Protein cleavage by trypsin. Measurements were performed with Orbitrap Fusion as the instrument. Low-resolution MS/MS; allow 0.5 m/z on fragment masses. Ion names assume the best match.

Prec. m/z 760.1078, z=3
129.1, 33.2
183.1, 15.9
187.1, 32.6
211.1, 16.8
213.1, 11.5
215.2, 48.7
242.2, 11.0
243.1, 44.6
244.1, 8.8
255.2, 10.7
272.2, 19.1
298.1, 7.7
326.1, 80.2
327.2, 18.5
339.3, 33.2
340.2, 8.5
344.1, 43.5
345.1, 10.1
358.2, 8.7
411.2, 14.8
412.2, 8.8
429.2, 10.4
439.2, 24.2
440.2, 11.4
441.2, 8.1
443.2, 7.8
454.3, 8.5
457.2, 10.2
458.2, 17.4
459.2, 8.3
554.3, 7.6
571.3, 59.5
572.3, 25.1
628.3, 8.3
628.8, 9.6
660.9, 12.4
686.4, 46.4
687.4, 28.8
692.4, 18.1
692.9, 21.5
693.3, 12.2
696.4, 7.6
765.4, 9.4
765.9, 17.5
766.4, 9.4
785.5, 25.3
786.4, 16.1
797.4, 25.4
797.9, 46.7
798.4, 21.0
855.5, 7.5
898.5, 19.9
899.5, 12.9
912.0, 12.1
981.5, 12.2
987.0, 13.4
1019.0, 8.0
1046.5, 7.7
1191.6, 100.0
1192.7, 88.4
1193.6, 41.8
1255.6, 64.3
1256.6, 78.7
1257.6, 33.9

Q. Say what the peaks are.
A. a2 (215.2), b2 (243.1), y2-17 (255.2), y2 (272.2), b3-18 (326.1), b3 (344.1), a4 (429.2), b4-18 (439.2), b4 (457.2), y4 (458.2), y5-17 (554.3), y5 (571.3), y5+i (572.3), y11(2+) (628.8), y6 (686.4), y12(2+) (692.9), y7 (785.5), y7+i (786.4), y14(2+) (797.9), y15(2+) (855.5), y8 (898.5), y8+i (899.5), y16(2+) (912.0), y18(2+) (1019.0), y11 (1255.6)

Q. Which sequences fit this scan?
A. LETILDPLKPLM(ox)LVDISVPR, 99%

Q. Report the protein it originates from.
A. Glutamyl-tRNA reductase (hemA, Q117I4), residues 265 to 284.

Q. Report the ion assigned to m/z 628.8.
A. The identity of the m/z 628.8 peak is y11(2+): the last 11 residues (PLMLVDISVPR), charge 2+.